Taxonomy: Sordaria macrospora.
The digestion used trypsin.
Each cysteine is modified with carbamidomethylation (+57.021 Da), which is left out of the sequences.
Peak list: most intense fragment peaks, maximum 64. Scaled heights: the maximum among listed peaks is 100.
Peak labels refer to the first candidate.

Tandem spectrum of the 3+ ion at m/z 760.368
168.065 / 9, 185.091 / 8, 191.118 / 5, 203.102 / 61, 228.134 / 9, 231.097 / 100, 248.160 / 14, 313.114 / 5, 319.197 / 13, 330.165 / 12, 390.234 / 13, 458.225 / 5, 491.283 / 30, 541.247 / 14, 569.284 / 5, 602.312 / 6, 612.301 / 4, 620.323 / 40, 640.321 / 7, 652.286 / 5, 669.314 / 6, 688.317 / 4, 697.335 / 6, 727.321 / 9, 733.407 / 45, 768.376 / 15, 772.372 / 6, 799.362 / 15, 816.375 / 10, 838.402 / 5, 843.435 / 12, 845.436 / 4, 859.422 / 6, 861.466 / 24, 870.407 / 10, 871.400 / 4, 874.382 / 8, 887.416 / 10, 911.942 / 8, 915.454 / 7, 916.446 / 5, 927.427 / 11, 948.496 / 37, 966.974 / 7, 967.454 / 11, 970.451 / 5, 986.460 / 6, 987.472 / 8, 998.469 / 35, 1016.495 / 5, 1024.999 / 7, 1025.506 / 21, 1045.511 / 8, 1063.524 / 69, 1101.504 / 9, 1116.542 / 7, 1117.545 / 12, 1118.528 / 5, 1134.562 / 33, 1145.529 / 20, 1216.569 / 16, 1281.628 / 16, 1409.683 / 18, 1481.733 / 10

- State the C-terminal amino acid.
  K (lysine).

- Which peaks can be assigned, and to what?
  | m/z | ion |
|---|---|
| 248.160 | y2 +TK |
| 319.197 | y3 +A |
| 390.234 | y4 +A |
| 491.283 | y5 +T |
| 620.323 | y6 +E |
| 733.407 | y7 +L |
| 861.466 | y8 +Q |
| 948.496 | y9 +S |
| 1063.524 | y10 +N(deam) |
| 1134.562 | y11 +A |
| 1281.628 | y12 +F |
| 1409.683 | y14 +GA |
| 1024.999 | y20 2+ |
| 231.097 | b2 +TE |
| 330.165 | b3 +V |
| 458.225 | b4 +Q |
| 799.362 | b7 +FGH |
| 870.407 | b8 +A |
| 927.427 | b9 +G |
| 998.469 | b10 +A |
| 1145.529 | b11 +F |
| 1216.569 | b12 +A |
| 602.312 | y6-H2O |
| 1045.511 | y10-H2O |
| 1116.542 | y11-H2O |
| 1117.545 | y11-NH3 |
| 1016.495 | y20-NH3 2+ |
| 203.102 | a2 |
| 228.134 | internal VQ |

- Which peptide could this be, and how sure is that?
  TEVQFGHAGAFAN(deam)SQLETAATK - high

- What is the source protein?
  ATP citrate synthase (acl1, A0A8S8ZNB4), residues 314 to 335.

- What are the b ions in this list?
  b2, b3, b4, b7, b8, b9, b10, b11 and b12.

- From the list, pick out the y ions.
  y2, y3, y4, y5, y6, y7, y8, y9, y10, y11, y12, y14 and y20.